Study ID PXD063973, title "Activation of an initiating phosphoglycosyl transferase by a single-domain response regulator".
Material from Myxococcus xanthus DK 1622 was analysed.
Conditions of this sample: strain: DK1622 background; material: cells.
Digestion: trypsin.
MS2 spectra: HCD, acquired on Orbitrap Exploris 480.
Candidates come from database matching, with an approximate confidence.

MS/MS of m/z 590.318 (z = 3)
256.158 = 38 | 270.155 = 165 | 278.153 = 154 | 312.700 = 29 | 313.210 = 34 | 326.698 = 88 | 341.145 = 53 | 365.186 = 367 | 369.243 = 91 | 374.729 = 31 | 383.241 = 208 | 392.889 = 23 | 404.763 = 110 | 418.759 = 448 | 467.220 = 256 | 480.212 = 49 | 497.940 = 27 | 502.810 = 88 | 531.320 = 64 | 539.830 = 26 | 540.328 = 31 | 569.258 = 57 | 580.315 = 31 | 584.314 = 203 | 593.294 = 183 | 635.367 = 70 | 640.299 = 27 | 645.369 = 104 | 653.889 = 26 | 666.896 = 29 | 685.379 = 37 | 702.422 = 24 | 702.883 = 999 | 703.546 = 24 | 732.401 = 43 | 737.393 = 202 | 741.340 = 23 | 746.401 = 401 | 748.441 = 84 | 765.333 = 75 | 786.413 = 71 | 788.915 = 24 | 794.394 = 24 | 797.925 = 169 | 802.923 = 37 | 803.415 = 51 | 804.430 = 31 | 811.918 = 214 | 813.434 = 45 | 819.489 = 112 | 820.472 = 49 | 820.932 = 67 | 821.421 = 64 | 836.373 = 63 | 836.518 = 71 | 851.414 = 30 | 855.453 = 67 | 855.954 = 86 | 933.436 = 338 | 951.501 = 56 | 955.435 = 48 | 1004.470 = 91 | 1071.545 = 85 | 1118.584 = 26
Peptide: RRPEILAPAGDLDSMK [99%]
Theoretical neutral mass: 1767.9302 Da
Bond coverage: 13 of 15
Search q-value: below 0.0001
From protein: Peptidase, U32 family (MXAN_5839, Q1D047)
Organism: Myxococcus xanthus
Stretches of unproven order: P3-E4
Peak annotations: 270.155 b4^2; 278.153 y2; 313.210 b2; 326.698 b5^2; 341.145 int PAGD; 365.186 y3; 374.729 b6-NH3^2; 383.241 b6^2; 418.759 b7^2; 467.220 y9^2; 480.212 y4; 502.810 b9^2; 531.320 b10^2; 569.258 int PAGDLD; 580.315 b11-NH3^2; 584.314 prec-H2O^3; 593.294 y5; 635.367 b5-NH3; 645.369 b12^2; 702.883 b13^2; 737.393 b14-H2O^2; 746.401 b14^2; 748.441 b6-NH3; 797.925 y15-H2O^2; 802.923 b15-H2O^2; 803.415 b15-NH3^2; 811.918 b15^2; 819.489 b7-NH3; 836.373 y8; 836.518 b7; 933.436 y9; 1004.470 y10